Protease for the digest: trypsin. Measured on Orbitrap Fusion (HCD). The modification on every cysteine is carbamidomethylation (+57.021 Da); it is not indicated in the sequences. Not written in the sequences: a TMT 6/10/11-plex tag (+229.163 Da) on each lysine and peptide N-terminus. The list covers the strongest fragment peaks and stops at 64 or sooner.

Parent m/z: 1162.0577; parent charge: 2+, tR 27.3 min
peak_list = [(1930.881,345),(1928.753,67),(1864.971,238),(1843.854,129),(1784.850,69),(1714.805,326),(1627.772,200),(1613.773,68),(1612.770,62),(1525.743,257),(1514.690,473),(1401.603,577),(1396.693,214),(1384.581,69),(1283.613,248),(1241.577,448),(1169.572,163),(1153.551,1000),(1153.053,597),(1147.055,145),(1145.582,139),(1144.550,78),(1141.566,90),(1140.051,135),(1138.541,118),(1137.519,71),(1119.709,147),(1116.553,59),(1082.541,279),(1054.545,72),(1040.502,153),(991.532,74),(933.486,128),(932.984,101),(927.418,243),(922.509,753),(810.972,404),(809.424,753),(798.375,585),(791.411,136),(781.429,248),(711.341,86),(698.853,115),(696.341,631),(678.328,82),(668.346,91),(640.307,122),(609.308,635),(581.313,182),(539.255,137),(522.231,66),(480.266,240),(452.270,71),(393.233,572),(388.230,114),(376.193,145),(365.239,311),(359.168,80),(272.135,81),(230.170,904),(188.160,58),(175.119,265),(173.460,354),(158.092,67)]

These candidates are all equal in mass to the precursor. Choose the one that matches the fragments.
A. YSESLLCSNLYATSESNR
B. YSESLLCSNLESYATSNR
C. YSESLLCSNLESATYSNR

C

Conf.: very high
Matched peaks:
m/z 158.092: y1-17
m/z 175.119: y1
m/z 230.170: tag ion
m/z 272.135: y2-17
m/z 359.168: y3-17
m/z 365.239: a1
m/z 376.193: y3
m/z 393.233: b1
m/z 452.270: a2
m/z 480.266: b2
m/z 522.231: y4-17
m/z 539.255: y4
m/z 581.313: a3
m/z 609.308: b3
m/z 640.307: y5
m/z 668.346: a4
m/z 678.328: b4-18
m/z 696.341: b4
m/z 711.341: y6
m/z 781.429: a5
m/z 791.411: b5-18
m/z 798.375: y7
m/z 809.424: b5
m/z 922.509: b6
m/z 927.418: y8
m/z 1040.502: y9
m/z 1054.545: a7
m/z 1082.541: b7
m/z 1137.519: y10-17
m/z 1153.053: precursor-18^2+
m/z 1153.551: precursor-17^2+
m/z 1169.572: b8
m/z 1241.577: y11
m/z 1283.613: b9
m/z 1384.581: y12-17
m/z 1396.693: b10
m/z 1401.603: y12
m/z 1514.690: y13
m/z 1525.743: b11
m/z 1612.770: b12
m/z 1613.773: b12 iso1
m/z 1627.772: y14
m/z 1714.805: y15
m/z 1784.850: b14
m/z 1843.854: y16
m/z 1930.881: y17